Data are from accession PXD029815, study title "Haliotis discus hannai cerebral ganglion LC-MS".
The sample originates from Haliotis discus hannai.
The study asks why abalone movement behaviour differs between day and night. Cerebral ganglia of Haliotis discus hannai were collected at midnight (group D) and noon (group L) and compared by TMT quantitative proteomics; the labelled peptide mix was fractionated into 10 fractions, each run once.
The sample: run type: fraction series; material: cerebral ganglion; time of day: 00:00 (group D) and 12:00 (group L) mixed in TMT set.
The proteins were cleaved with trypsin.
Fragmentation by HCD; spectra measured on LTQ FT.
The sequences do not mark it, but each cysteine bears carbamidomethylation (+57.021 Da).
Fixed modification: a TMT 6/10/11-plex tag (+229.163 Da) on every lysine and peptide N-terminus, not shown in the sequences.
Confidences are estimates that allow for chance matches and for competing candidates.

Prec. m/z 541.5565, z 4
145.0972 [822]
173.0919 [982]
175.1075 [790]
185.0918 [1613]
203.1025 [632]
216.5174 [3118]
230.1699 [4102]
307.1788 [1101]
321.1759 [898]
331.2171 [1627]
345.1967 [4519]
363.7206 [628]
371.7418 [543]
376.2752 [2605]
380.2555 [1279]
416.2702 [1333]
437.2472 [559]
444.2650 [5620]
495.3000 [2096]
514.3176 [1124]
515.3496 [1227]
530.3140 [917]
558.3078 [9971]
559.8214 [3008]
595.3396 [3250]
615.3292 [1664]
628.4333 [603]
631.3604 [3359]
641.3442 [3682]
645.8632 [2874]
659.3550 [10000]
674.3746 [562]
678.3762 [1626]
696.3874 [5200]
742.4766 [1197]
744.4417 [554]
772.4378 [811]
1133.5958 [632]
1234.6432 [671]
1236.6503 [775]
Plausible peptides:
  DVNTLTTAETENLRK - 99%
PTMs: only the fixed ones
Molecular formula: C86[13C]8H161N23[15N]2O32
Calculated mass: 2162.1949 Da
Bond coverage: 11 of 14
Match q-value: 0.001
Neutral mass: 2162.197 Da
Fragment assignments:
int. TA-CO	145.0972
int. TA	173.0919
int. TT-CO	175.1075
int. TT-H2O	185.0918
int. TT	203.1025
intact tag	230.1699
b1	345.1967
y4-NH3++	371.7418
y1	376.2752
y4++	380.2555
a2	416.2702
b2	444.2650
y6++	495.3000
y2-NH3	515.3496
a3	530.3140
b3	558.3078
y7++	559.8214
y8++	595.3396
y3-NH3	628.4333
a4	631.3604
b4-H2O	641.3442
y9++	645.8632
b4	659.3550
y10++	696.3874
y4-NH3	742.4766
a5	744.4417
b5	772.4378